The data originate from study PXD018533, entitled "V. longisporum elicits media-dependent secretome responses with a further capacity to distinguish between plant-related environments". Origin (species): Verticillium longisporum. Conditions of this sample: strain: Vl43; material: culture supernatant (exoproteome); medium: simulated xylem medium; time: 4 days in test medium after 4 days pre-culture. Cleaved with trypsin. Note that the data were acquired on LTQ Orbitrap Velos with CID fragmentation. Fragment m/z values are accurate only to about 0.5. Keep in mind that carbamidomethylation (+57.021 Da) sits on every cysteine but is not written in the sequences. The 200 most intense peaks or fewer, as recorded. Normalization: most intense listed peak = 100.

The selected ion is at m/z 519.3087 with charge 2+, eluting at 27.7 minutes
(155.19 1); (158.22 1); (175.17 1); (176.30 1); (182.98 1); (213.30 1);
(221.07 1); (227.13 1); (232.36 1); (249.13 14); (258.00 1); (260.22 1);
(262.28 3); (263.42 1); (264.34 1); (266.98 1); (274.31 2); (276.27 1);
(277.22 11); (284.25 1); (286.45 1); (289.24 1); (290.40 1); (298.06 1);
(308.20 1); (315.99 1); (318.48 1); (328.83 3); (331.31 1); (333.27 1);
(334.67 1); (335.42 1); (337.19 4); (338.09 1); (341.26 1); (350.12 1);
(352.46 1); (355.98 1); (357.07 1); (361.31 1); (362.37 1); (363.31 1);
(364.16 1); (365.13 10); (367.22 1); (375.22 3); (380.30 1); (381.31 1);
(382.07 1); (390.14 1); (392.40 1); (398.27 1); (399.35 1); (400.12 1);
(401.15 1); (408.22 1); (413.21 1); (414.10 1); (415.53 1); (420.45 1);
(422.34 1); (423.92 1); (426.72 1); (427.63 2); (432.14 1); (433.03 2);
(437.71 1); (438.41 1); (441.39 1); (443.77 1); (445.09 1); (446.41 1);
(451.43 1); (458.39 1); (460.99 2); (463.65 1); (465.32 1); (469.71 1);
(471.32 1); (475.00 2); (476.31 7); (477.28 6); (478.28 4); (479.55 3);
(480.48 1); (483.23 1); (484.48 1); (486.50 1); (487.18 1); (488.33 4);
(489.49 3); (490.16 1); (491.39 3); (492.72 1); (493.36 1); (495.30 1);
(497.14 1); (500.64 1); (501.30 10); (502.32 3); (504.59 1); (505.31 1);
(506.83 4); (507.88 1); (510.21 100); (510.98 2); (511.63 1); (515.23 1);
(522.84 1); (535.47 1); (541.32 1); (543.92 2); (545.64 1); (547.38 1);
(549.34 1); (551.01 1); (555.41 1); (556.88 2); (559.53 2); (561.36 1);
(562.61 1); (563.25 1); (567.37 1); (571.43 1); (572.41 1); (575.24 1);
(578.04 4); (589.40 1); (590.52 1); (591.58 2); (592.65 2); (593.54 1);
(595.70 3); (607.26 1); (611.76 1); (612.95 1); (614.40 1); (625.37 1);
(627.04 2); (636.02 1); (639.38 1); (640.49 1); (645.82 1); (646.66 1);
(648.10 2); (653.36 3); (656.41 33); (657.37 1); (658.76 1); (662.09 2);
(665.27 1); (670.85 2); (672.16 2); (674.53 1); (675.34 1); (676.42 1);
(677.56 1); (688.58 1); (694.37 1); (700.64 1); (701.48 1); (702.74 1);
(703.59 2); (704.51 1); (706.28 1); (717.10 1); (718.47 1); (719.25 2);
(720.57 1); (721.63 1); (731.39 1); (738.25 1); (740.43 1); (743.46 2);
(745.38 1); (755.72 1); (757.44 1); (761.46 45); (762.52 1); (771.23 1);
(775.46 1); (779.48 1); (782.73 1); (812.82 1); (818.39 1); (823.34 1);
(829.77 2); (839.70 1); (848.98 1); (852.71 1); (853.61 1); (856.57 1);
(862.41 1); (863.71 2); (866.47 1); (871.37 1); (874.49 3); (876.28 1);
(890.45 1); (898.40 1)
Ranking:
  QPGVPLAVTR	0.99
Calculated monoisotopic mass: 1036.6029 Da; Mass error: -0.1 ppm; Explained intensity: 35%; Backbone bonds with an ion: 3 of 9; Observed mass: 1036.603 Da; Stretches of unproven order: Q1-V4, P5-A7, V8-T9
Peak assignments: 510.21 (p-H2O++) | 656.41 (y6) | 365.13 (b4-NH3) | 328.83 (y6++) | 375.22 (y3) | 863.71 (b9) | 657.37 (y6 M+1)